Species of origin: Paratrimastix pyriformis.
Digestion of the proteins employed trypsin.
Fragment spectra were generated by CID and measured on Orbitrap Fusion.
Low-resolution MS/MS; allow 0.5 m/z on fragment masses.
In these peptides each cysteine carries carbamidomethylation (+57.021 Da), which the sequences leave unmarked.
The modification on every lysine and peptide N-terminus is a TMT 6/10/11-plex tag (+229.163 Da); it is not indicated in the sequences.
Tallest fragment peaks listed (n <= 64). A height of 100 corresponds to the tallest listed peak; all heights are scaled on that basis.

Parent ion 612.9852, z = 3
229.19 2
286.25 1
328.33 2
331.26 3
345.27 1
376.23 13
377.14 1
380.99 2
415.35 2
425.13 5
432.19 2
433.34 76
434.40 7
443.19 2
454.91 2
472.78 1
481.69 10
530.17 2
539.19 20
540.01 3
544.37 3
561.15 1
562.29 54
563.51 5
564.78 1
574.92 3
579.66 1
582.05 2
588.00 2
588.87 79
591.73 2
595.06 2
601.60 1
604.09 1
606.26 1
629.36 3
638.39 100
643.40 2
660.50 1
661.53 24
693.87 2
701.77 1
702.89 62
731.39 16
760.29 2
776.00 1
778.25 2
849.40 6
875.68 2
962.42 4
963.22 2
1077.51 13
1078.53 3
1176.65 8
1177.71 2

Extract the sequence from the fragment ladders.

The precursor has m/z 612.9852 and charge 3+, which gives a neutral mass of 1835.934 Da.

y series read C-terminus first; origin at water plus a proton (19.018):
y1 376.23: +357.21 = K(+229.16)
y2 433.34: +57.11 = G
y3 562.29: +128.95 = E
y4 661.53: +99.24 = V
y6 875.68: +214.15 = possibly D + V, or L/I + T (order not shown)
Between the last y ion and the whole peptide (MH+): 961.26 = a gap (residues unknown)

b series read N-terminus first; origin at a proton (1.007):
b(n) 778.25: +777.24 = a gap (residues unknown)
b(n) 849.40: +71.15 = A
b(n) 962.42: +113.02 = L/I
b(n) 1077.51: +115.09 = D
b(n) 1176.65: +99.14 = V

Combined: (777.24 Da)ALDVVEGK. These steps give only the mass of each gap. Any L could be I.

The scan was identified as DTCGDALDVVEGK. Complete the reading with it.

777.24: (tmt)-DTC(cam)GD, 777.317 by calculation
Total: 1835.934 Da calculated, 1835.934 Da from the precursor.

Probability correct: 0.99
Peak assignments:
y4++: 331.26
y1+: 376.23
y1+ iso1: 377.14
b6++: 425.13
y2+: 433.34
y2+ iso1: 434.40
b7++: 481.69
b8++: 539.19
y3-H2O+: 544.37
y3+: 562.29
b9++: 588.87
b10-H2O++: 629.36
b10++: 638.39
y4+: 661.53
b11-H2O++: 693.87
b11++: 702.89
b12++: 731.39
b5+: 778.25
b6+: 849.40
y6+: 875.68
b7+: 962.42
b8+: 1077.51
b8+ iso1: 1078.53
b9+: 1176.65
b9+ iso1: 1177.71